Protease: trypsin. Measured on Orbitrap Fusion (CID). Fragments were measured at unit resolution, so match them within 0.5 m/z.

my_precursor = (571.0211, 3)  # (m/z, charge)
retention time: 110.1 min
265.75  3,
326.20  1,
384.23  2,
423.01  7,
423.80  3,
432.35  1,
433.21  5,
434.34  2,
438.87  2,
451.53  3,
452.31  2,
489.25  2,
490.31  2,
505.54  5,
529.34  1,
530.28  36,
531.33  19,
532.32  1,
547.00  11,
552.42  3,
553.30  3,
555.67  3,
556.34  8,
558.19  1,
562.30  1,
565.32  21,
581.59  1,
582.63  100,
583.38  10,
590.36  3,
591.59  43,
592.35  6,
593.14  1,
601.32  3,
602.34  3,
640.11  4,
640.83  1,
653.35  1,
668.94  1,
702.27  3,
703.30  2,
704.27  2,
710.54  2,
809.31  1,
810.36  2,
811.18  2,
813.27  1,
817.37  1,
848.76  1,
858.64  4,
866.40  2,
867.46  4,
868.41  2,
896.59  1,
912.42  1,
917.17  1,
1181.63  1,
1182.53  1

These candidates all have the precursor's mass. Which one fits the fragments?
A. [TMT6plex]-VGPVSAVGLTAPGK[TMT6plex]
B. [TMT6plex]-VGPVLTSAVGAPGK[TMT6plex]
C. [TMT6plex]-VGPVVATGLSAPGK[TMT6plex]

A; [TMT6plex]-VGPVSAVGLTAPGK[TMT6plex].

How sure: 0.99
Ion assignments:
b11-18(2+)	582.63
b11(2+)	591.59
y3	530.28
b10-18(2+)	547.00
y2	433.21
y4	601.32
y5	702.27
y3(2+)	265.75
b11	1181.63
b11 iso1	1182.53